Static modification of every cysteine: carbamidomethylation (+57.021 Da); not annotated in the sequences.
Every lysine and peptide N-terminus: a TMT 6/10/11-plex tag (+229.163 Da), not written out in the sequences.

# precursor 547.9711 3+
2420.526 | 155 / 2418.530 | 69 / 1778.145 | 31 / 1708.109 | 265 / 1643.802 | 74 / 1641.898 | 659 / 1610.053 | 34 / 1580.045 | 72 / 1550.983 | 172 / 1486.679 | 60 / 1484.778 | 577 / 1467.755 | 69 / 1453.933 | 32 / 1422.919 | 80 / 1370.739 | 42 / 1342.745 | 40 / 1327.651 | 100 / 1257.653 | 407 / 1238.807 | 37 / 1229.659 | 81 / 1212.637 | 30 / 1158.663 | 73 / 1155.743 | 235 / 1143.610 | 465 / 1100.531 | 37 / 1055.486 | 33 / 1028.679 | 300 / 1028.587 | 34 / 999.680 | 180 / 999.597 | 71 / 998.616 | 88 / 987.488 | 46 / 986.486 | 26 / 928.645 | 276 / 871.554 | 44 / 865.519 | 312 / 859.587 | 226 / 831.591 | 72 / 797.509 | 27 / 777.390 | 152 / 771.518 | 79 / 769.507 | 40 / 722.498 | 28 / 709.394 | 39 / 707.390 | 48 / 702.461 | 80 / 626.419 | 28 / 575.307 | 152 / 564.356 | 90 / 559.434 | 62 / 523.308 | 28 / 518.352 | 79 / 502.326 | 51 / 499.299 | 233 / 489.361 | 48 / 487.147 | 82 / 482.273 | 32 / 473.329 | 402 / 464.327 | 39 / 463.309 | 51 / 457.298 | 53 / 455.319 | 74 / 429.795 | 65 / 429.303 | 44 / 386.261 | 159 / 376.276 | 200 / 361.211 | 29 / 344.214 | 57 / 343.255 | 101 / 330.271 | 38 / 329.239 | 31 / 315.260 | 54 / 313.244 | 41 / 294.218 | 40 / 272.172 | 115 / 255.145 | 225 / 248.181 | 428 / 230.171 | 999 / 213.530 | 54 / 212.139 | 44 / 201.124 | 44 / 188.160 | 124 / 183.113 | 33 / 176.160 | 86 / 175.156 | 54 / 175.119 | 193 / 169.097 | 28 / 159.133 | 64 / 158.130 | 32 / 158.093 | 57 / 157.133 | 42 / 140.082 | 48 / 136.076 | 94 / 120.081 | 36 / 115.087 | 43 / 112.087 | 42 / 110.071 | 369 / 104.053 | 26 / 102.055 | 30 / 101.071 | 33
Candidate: KYDYDNLPR
Certainty: firm, 99%
Next best: none close
Mods: only the fixed ones
Bond coverage: 7 of 8
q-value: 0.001
Protein match: Polypeptide N-acetylgalactosaminyltransferase 12 (GALNT12, Q8IXK2)
Species: Homo sapiens
Order not fixed by the main ion series: Y2-D3
Explained peaks:
y1 175.12
y2 272.17
y4 499.30
y6 777.39
y8 1055.49
b1 2+ 294.22
b3 865.52
b4 1028.59
b5 1143.61
b6 1257.65
b7 1370.74
y1-NH3 158.09
y2-NH3 255.15
y4-NH3 482.27
a1 559.43
a2 722.50
a6 1229.66
a7 1342.75
precursor 1641.90
imm R-NH3 112.09
imm Y 136.08
cleaved tag 230.17

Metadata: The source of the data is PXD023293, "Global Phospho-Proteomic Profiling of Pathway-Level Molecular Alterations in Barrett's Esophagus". The sample was obtained from Homo sapiens. Experimental condition: material: esophageal biopsy; multiplexed: Barrett's esophagus, paired adjacent normal and non-Barrett's control biopsies. For digestion, trypsin was used. Which instrument? Q Exactive HF-X. Fragment m/z values are singly charged equivalents where a charge could be assigned, and as recorded otherwise.